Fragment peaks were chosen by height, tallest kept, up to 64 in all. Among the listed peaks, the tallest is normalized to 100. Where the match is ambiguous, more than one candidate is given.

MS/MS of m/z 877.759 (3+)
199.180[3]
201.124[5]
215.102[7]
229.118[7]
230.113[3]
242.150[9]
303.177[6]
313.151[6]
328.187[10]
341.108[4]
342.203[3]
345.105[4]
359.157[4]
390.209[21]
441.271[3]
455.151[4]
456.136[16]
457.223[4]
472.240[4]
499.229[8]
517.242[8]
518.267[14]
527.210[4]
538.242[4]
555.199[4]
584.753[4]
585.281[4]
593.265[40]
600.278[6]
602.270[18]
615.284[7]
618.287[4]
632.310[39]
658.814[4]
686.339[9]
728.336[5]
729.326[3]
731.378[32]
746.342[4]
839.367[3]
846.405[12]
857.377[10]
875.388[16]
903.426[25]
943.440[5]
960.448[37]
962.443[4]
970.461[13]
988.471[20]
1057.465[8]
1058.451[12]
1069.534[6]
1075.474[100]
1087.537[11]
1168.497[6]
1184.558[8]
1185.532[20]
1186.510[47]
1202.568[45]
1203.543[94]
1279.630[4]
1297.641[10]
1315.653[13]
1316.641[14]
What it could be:
1. AGTTWTQEIVDLIQN[+0.9840]GGDVNQSQR (very strong, 99%)
Modified residues: deamidation on N15; Molecular formula: C110H175N33O42; Theoretical neutral mass: 2630.2572 Da; Bonds covered: 19 of 23; Order not fixed by the main ion series: A1-T3, T4-W5, Q23-R24
What each peak is:
  201.124 int DL-CO
  215.102 int VD
  229.118 int DL
  230.113 b3
  242.150 int IQ
  303.177 y2
  313.151 b4-H2O
  328.187 int IVD
  342.203 int EIV
  345.105 int N[+0.9840]GGD
  359.157 int TQE
  390.209 y3
  441.271 int IVDL
  472.240 int TQEI
  499.229 b5-H2O
  517.242 b5
  518.267 y4
  538.242 y10++
  593.265 y11-H2O++
  600.278 b6-H2O
  602.270 y11++
  615.284 y5-NH3
  618.287 b6
  632.310 y5
  658.814 y12++
  728.336 b7-H2O
  729.326 b7-NH3
  731.378 y6
  746.342 b7
  846.405 y7
  857.377 b8-H2O
  875.388 b8
  903.426 y8
  960.448 y9
  970.461 b9-H2O
  988.471 b9
  1057.465 y10-H2O
  1058.451 y10-NH3
  1069.534 b10-H2O
  1075.474 y10
  1087.537 b10
  1184.558 b11-H2O
  1185.532 b11-NH3
  1186.510 y11-NH3
  1202.568 b11
  1203.543 y11
  1297.641 b12-H2O
  1315.653 b12

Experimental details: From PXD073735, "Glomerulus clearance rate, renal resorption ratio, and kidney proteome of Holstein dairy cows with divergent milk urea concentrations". The sample was obtained from Bos taurus. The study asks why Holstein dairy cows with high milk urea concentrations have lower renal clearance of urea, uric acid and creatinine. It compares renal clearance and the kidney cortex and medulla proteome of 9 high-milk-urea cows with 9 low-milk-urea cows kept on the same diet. Sample details: strain: German Holstein; material: kidney cortex and medulla; medium: total mixed ration, 15% crude protein. Enzymatic digestion was performed using trypsin. The peptides were measured on Q Exactive HF.